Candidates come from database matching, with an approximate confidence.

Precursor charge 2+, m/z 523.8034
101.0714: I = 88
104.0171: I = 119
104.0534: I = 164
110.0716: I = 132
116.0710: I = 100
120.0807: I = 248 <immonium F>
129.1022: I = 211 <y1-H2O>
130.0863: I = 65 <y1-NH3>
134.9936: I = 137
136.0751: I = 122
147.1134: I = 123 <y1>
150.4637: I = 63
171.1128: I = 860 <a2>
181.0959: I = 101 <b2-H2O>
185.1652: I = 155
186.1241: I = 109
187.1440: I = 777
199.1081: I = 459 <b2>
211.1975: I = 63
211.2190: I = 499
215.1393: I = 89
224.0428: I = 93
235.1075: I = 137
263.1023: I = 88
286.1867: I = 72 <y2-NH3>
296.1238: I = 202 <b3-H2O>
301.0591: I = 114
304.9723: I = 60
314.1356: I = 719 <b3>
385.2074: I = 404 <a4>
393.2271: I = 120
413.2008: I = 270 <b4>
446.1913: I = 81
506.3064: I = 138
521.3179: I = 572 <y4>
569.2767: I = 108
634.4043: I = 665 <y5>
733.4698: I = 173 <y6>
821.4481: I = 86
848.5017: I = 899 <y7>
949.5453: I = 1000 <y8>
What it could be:
1) PTDVIAFRK (prob. 50%)
2) PTDVLAFRK (prob. 50%)
I/L variants: identical fragment masses.
Measured neutral mass: 1045.592 Da

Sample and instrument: Sample origin: Bacillus subtilis subsp. subtilis str. 168. Enzyme used for proteolysis: trypsin. Spectra were acquired on Q Exactive.